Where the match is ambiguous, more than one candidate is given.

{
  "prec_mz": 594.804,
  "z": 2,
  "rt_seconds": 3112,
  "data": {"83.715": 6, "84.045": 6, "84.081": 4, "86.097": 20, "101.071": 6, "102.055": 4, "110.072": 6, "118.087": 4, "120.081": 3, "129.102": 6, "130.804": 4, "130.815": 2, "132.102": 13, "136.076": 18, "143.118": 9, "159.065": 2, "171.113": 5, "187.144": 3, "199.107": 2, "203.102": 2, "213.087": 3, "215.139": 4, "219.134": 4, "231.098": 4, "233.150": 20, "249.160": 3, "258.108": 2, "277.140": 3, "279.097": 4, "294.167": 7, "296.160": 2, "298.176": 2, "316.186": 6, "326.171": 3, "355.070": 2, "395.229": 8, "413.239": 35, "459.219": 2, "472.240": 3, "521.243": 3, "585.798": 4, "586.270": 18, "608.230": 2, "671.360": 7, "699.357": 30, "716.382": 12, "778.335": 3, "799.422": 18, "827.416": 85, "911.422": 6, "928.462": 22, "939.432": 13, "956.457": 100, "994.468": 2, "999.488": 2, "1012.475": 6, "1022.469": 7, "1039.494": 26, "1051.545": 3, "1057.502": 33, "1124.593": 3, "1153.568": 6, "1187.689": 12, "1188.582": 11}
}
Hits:
1. HRYELQETL: very high, 99%
Mods: none
Chemical formula: C52H81N15O17
Calculated monoisotopic mass: 1187.5935 Da
Share of listed intensity explained: 71%
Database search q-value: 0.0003
Source protein: NUAK family SNF1-like kinase 1 (NUAK1, O60285)
Residues: 53-61
Measured neutral mass: 1187.593 Da
Residues the ladder does not order: Y3-E4
Fragment annotation: imm. E-H2O (84.045); imm. L/I (86.097); imm. Q (101.071); imm. E (102.055); imm. H (110.072); y(1) (132.102); imm. Y (136.076); int. ET-CO (203.102); int. ET-H2O (213.087); y(2)-H2O (215.139); int. ET (231.098); y(2) (233.150); int. QE (258.108); b(2)-NH3 (277.140); b(2) (294.167); y(4)-H2O (472.240); parent-H2O++ (585.798); b(4) (586.270); a(5) (671.360); b(5) (699.357); a(6) (799.422); b(6) (827.416); a(7) (928.462); b(7)-NH3 (939.432); b(7) (956.457); b(8)-H2O (1039.494); y(8) (1051.545); b(8) (1057.502)

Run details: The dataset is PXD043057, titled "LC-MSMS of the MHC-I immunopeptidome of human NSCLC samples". Sample: Homo sapiens. Sample details: material: lung tumor tissue; clinical group: non-small cell lung carcinoma; extract: MHC class I immunoprecipitation (W6/32), eluted peptides. The peptides were measured without protease digestion. The measurements were made on orbitrap.